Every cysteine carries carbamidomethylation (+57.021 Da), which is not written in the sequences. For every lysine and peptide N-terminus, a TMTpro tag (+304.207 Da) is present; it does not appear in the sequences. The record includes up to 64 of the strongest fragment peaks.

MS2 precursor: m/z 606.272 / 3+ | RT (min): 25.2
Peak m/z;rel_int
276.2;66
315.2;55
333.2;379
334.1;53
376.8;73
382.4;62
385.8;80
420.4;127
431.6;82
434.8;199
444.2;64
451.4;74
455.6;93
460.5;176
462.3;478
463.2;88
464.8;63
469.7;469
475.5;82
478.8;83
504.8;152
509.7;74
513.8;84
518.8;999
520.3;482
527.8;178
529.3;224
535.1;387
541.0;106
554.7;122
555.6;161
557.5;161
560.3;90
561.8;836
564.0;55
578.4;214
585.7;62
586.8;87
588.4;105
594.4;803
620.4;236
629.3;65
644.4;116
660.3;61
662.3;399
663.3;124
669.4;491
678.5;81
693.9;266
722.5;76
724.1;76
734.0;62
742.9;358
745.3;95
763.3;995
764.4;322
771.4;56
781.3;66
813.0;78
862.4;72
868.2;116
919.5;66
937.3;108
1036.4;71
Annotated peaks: 276.2 = y2, 333.2 = y3, 462.3 = y4, 662.3 = y6, 763.3 = y7, 382.4 = y7^2+, 862.4 = y8, 431.6 = y8^2+, 475.5 = y9^2+, 518.8 = y10^2+, 781.3 = b4, 868.2 = b5, 527.8 = b7^2+, 578.4 = b8^2+, 678.5 = b10^2+, 742.9 = b11^2+, 771.4 = b12^2+, 315.2 = y3-H2O, 444.2 = y4-H2O, 644.4 = y6-H2O, 937.3 = b6-H2O, 478.8 = b7-H3PO4^2+, 629.3 = b10-H3PO4^2+, 669.4 = b10-H2O^2+, 693.9 = b11-H3PO4^2+, 734.0 = b11-H2O^2+, 722.5 = b12-H3PO4^2+, 813.0 = b13-H2O^2+, 529.3 = a2 or b8-H3PO4^2+, 557.5 = b2 or y5-H2O, 463.2 = y4 isotope, 663.3 = y6 isotope, 764.4 = y7 isotope
Match: T[Phospho]AS[Phospho]GSSVTSLEGTR
Probability correct: 0.55
Alternative assignments: TAS[Phospho]GS[Phospho]SVTSLEGTR (prob. 0.30); T[Phospho]ASGS[Phospho]SVTSLEGTR (prob. 0.10)
Organism: Mus musculus; Observed mass: 1815.794 Da

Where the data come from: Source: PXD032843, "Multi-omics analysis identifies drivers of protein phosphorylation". Sample species: Mus musculus. Recorded for this sample: strain: Collaborative Cross strains (mixed in multiplex); material: kidney; treatment: fasted 6 hours; extract: Fe-NTA phosphopeptide enrichment; multiplexed samples: male and female mice of 58 Collaborative Cross strains plus pooled reference. The protein sample was treated with trypsin for digestion. Frag. method: CID. Fragments were measured at unit resolution, so match them within 0.5 m/z.